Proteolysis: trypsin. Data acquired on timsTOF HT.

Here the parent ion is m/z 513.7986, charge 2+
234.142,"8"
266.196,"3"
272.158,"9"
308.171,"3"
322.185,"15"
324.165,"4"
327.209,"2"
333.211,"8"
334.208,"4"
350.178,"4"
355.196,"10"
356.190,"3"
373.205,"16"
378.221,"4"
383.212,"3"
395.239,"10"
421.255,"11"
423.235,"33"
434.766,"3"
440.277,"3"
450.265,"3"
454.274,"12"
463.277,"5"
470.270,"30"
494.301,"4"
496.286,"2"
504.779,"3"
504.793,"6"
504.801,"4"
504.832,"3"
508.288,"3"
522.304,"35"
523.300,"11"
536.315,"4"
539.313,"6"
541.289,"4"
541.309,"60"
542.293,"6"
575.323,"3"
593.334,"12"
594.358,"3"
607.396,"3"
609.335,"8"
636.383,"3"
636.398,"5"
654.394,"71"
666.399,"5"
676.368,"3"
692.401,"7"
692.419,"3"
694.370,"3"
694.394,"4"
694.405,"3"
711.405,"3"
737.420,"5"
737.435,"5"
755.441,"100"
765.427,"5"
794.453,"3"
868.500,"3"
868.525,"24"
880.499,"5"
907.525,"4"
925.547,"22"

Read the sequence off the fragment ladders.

The precursor's neutral mass is 1025.583 Da, given m/z 513.7986 and charge 2+.

From a start of water plus a proton (19.018), the y ions read from the C-terminal end:
y2 234.142: +215.124 = a gap that could be K + S
y3 333.211: +99.069 = V
y4 470.270: +137.059 = H
y5 541.309: +71.039 = A
y6 654.394: +113.085 = L/I
y7 755.441: +101.047 = T
y8 868.525: +113.084 = L/I
y9 925.547: +57.022 = G
Intact peptide (MH+) less the final y ion: 101.04 = T

The b series goes from the N-terminus, and its starting value is a proton (1.007):
b? 272.158: +271.151 = an unassigned stretch
b? 373.205: +101.047 = T
b? 694.394: +321.189 = an unassigned stretch
b? 880.499: +186.105 = a gap that could be S + V
From the end of the b ladder to the whole peptide (MH+, less water): 128.08 = K

Joining the ladders at b 880.499 and y 234.142: 87.04 = S

Match = TGLTIAHVSK, mass (calc.) = 1025.587 Da. Telling L from I takes more than these masses.

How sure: confident, 99%
Assignments: 234.142 -> y(2); 272.158 -> b(3); 308.171 -> internal AHV; 322.185 -> internal IAH; 324.165 -> internal HVS; 333.211 -> y(3); 355.196 -> b(4)-H2O; 373.205 -> b(4); 378.221 -> y(7)++; 421.255 -> internal IAHV; 423.235 -> internal TIAH; 434.766 -> y(8)++; 454.274 -> y(9)-H2O++; 463.277 -> y(9)++; 470.270 -> y(4); 504.793 -> precursor-H2O++; 523.300 -> y(5)-H2O; 539.313 -> b(6)-H2O; 541.309 -> y(5); 636.383 -> y(6)-H2O; 654.394 -> y(6); 676.368 -> b(7)-H2O; 694.394 -> b(7); 737.435 -> y(7)-H2O; 755.441 -> y(7); 868.525 -> y(8); 880.499 -> b(9); 907.525 -> y(9)-H2O; 925.547 -> y(9)